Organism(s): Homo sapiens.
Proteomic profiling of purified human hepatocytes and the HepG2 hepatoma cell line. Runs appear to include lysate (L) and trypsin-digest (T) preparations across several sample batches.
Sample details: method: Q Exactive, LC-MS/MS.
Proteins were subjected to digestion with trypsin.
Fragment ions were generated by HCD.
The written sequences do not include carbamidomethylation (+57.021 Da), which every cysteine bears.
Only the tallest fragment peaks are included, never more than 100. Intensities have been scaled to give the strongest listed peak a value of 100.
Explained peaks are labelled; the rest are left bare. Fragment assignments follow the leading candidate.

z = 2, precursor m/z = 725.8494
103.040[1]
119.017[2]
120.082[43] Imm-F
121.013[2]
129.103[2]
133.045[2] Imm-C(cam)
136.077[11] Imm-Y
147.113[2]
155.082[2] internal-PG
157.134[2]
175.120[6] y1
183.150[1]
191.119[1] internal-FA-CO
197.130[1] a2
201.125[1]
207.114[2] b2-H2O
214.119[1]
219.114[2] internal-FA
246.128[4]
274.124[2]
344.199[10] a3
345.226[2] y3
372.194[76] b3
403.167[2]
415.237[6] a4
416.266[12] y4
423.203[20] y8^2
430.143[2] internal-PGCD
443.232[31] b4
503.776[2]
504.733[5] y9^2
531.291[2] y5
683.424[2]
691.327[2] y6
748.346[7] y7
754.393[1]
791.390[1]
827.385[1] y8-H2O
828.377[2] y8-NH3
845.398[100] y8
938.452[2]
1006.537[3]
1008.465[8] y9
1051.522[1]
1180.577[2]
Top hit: [Gln->pyro-Glu]-QLFAYPGCDAGIR (very strong)
Mods: cyclisation to pyroglutamate on the N-terminus
Monoisotopic mass: 1449.6711 Da
Mass error: +9.1 ppm
Taxon: Homo sapiens
Stretches of unproven order: Q1-F3, G11-I12